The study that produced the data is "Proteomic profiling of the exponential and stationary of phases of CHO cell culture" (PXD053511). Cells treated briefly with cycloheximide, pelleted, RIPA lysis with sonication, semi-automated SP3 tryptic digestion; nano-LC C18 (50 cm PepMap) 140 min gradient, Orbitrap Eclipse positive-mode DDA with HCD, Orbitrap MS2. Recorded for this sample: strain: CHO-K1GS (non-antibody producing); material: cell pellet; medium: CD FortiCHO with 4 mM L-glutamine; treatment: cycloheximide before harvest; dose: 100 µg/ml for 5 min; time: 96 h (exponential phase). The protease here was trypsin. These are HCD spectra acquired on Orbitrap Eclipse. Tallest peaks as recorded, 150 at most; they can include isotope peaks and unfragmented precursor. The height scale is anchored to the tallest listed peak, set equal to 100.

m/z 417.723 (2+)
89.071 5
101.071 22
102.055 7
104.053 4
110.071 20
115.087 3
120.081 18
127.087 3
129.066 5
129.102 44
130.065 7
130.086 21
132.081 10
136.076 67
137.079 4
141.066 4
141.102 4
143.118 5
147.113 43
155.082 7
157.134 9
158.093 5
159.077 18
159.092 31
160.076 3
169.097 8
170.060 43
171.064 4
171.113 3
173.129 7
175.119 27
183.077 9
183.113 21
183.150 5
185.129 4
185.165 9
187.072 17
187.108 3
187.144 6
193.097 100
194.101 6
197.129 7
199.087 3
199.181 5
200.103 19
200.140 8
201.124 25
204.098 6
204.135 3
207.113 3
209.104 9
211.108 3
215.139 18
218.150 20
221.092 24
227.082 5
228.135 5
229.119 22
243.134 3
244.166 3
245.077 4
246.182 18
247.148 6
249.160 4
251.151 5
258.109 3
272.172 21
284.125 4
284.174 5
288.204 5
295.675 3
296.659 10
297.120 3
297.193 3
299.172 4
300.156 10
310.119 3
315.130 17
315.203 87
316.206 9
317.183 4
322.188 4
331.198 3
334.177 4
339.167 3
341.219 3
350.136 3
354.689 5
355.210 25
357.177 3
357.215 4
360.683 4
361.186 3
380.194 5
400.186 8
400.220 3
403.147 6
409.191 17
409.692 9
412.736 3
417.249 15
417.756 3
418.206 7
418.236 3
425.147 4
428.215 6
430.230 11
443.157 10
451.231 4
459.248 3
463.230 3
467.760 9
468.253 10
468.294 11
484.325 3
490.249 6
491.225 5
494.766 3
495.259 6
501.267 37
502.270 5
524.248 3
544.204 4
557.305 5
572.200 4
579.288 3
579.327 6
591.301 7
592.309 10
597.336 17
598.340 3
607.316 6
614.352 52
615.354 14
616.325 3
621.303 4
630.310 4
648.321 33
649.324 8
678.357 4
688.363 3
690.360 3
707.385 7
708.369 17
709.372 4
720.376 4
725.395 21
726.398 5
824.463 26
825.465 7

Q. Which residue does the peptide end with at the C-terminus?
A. Residue: lysine (K).

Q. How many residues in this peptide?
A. 8 residues in total.

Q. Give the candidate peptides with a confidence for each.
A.
* GYLADPAK | 99%

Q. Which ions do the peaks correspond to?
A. y1-H2O (129.10) | y1-NH3 (130.09) | immonium Y (136.08) | immonium Y 13C (137.08) | y1 (147.11) | a2 (193.10) | a2 13C (194.10) | y2-H2O (200.14) | y2-NH3 (201.12) | y2 (218.15) | b2 (221.09) | internal-ADP (284.13) | y3-H2O (297.19) | y3 (315.20) | y3 13C (316.21) | b3 (334.18) | y4 (430.23) | y5 (501.27) | y5 13C (502.27) | y6 (614.35) | y6 13C (615.35)
Likely also present: LDAQVQELHAK, 3+, precursor 417.90. Ions: b2 (229.12) | b3 (300.16) | y3 (355.21) | b4 (428.22) | y4 (468.29) | y5 (597.34) | y6 (725.40) | y7 (824.46)